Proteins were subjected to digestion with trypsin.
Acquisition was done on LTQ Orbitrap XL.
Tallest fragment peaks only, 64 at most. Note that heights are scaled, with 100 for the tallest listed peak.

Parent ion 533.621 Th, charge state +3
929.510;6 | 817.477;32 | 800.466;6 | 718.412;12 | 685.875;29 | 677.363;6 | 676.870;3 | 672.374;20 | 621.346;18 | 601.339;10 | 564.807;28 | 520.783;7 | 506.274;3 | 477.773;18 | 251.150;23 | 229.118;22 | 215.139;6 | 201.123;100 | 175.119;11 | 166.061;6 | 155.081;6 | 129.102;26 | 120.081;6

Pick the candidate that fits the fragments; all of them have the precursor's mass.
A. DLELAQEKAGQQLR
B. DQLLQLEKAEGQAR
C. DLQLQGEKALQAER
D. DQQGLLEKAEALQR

(A)
Matches among the b and y ions: 9 for A, 2 for B, 3 for C and 1 for D.

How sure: 99%
Peak labels:
* 201.123 = a2
* 685.875 = y12^2+
* 564.807 = y10^2+
* 229.118 = b2
* 672.374 = y6
* 621.346 = y11^2+
* 175.119 = y1
* 601.339 = y5
* 520.783 = y9-NH3^2+
* 677.363 = y12-NH3^2+
* 929.510 = y8
* 800.466 = y7
* 676.870 = y12-H2O^2+